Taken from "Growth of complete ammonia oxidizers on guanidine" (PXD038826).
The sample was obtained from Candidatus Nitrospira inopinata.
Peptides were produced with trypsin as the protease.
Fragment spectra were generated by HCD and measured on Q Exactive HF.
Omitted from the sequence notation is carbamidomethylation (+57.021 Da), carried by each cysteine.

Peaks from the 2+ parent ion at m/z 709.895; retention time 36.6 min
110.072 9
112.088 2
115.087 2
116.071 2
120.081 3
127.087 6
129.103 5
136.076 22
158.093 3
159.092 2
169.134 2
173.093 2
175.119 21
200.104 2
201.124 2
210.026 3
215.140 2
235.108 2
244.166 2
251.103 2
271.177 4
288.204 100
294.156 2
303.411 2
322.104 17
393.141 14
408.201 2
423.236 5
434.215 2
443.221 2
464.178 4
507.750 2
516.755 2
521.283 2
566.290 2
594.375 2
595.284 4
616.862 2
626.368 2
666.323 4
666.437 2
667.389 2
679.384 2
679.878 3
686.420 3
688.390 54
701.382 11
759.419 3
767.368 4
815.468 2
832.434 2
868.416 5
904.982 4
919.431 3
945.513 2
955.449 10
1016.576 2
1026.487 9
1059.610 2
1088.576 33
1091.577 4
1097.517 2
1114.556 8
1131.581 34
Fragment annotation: 112.088 = immonium R-NH3, 120.081 = immonium F, 158.093 = y1-NH3+, 175.119 = y1+, 271.177 = y2-NH3+, 288.204 = y2+, 566.290 = b9++, 686.420 = y6+, 701.382 = p-NH3++, 815.468 = y7+, 832.434 = b6+, 945.513 = b7+, 1091.577 = y9+, 1114.556 = b9-NH3+, 1131.581 = b9+
Likeliest peptide: K(carb)RFEEVIADIR
Posterior probability: 75%
Other candidates: another sequence or form - 25%
Neutral mass: 1417.775 Da